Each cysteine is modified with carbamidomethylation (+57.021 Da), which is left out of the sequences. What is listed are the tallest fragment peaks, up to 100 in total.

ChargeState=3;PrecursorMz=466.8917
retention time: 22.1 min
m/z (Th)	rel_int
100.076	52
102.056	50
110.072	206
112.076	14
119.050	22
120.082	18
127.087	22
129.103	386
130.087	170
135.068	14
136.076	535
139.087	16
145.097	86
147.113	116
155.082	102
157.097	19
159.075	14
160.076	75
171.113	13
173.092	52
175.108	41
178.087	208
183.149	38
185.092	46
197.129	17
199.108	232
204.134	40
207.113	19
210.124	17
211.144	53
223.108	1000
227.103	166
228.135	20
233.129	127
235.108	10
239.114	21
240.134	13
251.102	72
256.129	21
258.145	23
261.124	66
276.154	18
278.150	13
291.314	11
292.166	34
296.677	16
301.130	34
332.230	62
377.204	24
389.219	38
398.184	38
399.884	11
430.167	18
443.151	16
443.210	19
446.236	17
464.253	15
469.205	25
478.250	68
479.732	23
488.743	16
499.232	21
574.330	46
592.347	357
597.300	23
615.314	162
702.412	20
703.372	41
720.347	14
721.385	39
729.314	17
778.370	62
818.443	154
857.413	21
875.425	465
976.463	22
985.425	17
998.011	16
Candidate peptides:
1. SYATTPYHTTEK - 99%
Chemical formula: C62H91N15O22 | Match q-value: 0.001 | Protein: Oxaloacetate decarboxylase alpha chain (oadA, A0A0B7GW12) | Residues: 144-155 | Residues the ladder does not order: S1-Y2, A3-T4
Ions assigned: 102.056 -> imm E, 110.072 -> imm H, 129.103 -> y1-H2O, 130.087 -> y1-NH3, 136.076 -> imm Y, 145.097 -> internal-AT-CO, 147.113 -> y1, 155.082 -> internal-AT-H2O, 171.113 -> internal-TP-CO, 173.092 -> internal-AT, 199.108 -> internal-TP, 207.113 -> internal-YA-CO, 223.108 -> a2, 233.129 -> internal-PY-CO, 235.108 -> internal-YA, 239.114 -> internal-HT, 251.102 -> b2, 258.145 -> y2-H2O, 261.124 -> internal-PY, 276.154 -> y2, 301.130 -> internal-YH, 377.204 -> y3, 398.184 -> internal-PYH, 469.205 -> internal-HTTE, 478.250 -> y4, 479.732 -> y8-H2O++, 488.743 -> y8++, 499.232 -> internal-TPYH, 597.300 -> y5-H2O, 615.314 -> y5, 778.370 -> y6, 857.413 -> y7-H2O, 875.425 -> y7, 976.463 -> y8

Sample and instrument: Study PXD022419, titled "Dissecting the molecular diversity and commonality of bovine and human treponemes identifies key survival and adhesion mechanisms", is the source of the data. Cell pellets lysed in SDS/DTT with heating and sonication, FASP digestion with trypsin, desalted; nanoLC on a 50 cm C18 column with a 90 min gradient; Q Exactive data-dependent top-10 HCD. Sample details: material: cell pellet. The sample was digested using trypsin. Which instrument? Q Exactive.